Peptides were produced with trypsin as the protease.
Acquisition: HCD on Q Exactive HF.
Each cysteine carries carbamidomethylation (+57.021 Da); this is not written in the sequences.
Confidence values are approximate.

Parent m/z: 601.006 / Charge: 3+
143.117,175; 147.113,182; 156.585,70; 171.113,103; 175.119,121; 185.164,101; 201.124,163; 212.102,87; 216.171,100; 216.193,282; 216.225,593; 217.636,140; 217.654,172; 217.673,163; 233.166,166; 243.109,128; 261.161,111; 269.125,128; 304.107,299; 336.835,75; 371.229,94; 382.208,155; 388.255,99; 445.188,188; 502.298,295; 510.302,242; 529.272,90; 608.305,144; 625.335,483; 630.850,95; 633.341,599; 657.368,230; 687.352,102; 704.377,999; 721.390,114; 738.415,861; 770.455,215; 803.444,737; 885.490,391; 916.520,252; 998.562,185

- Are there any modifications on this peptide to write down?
  No, nothing to report.

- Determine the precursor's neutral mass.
  That works out to 1799.996 Da: (m/z − 1.00728) × 3.

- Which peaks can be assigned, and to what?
  143.117 VA-CO internal | 147.113 y1 | 171.113 VA internal | 201.124 a2 | 233.166 IF-CO internal | 243.109 NQ internal | 261.161 IF internal | 269.125 PGN internal | 371.229 y3-NH3 | 382.208 PGNI internal | 388.255 y3 | 445.188 AMNQ internal | 502.298 y4 | 608.305 b6-NH3 | 625.335 b6 | 633.341 y5 | 687.352 y6-NH3 | 704.377 y6 | 721.390 b7-NH3 | 738.415 b7 | 803.444 y7 | 885.490 b8 | 916.520 y8 | 998.562 b9

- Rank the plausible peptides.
  - DLKPGNIFLVAMNQIK, probability 0.99